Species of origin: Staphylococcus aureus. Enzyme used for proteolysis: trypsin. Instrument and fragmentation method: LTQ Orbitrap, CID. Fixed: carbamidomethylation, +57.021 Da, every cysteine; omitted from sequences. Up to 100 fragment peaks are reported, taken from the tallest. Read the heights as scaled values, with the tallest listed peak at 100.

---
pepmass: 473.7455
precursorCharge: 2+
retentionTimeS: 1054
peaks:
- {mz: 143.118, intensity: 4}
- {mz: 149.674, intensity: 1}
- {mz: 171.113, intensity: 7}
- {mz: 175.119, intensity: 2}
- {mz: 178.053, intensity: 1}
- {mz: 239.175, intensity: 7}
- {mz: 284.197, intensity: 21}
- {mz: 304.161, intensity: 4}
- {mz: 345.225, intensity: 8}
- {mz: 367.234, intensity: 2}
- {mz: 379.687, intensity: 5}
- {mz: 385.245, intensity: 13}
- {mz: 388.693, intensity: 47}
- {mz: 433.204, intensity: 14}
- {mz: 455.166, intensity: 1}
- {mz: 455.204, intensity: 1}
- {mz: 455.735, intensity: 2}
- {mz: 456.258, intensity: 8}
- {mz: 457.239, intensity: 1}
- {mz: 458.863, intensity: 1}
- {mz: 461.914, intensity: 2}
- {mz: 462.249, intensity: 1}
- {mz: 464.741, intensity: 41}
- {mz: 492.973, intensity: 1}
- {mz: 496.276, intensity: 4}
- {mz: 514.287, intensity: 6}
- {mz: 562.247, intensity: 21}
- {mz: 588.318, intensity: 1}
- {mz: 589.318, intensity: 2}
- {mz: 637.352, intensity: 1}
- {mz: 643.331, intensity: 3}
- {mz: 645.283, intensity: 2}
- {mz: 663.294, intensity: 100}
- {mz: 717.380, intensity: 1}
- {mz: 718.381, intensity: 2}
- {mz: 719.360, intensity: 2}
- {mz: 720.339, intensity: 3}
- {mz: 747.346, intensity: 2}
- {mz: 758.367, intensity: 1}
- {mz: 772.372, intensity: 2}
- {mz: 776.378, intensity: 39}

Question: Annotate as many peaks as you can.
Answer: 175.12 y1 +R; 304.16 y2 +E; 433.20 y3 +E; 562.25 y4 +E; 663.29 y5 +T; 776.38 y6 +I; 388.69 y6^2+; 171.11 b2 +GL; 284.20 b3 +I; 385.25 b4 +T; 514.29 b5 +E; 643.33 b6 +E; 772.37 b7 +E; 645.28 y5-H2O; 758.37 y6-H2O; 379.69 y6-H2O^2+; 367.23 b4-H2O; 496.28 b5-H2O; 143.12 a2; 464.74 parent-H2O^2+

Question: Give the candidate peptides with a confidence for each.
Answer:
#1 GLITEEER [99%]

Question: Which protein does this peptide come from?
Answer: DNA-directed RNA polymerase subunit beta' (rpoC, P0C1T4), residues 694 to 701 (other genes whose proteins hold it: 1).

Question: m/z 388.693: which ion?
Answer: What appears at m/z 388.693 is y6^2+, namely the last 6 residues (ITEEER), charge 2+.